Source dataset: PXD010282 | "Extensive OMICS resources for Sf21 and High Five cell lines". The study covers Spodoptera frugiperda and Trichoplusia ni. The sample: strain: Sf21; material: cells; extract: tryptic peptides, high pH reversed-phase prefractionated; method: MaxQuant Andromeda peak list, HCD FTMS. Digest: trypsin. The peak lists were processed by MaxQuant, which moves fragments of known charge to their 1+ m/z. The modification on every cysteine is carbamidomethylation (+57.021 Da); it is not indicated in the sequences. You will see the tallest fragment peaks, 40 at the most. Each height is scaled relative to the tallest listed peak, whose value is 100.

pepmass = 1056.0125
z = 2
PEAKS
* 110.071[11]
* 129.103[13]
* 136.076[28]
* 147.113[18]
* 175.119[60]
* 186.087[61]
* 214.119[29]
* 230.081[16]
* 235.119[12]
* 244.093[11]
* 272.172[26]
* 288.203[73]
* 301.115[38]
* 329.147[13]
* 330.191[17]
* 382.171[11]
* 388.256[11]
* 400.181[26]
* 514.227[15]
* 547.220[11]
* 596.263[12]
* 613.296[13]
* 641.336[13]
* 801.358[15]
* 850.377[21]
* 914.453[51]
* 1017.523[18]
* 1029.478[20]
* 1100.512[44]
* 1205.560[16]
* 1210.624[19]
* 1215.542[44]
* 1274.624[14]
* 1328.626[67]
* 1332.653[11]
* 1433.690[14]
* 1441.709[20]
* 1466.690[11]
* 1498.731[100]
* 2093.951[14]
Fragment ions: 175.119 (y1), 272.172 (y2), 641.336 (y6), 914.453 (y8), 1029.478 (y9), 1100.512 (y10), 1215.542 (y11), 1328.626 (y12), 1441.709 (y13), 1498.731 (y14), 186.087 (b2), 301.115 (b3), 400.181 (b4), 514.227 (b5), 613.296 (b6), 382.171 (b4-H2O), 596.263 (b6-NH3), 214.119 (VN internal), 329.147 (DVN internal)
Best candidate: NADVNVGILDADICGPSQPR
Match probability: 99%
Mods: only the fixed ones
Formula: C87H143N27O32S
Monoisotopic mass: 2110.0113 Da
Precursor mass error: -0.4 ppm
Bonds covered: 14 of 19
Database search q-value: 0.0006
Species: Spodoptera frugiperda
Neutral mass: 2110.010 Da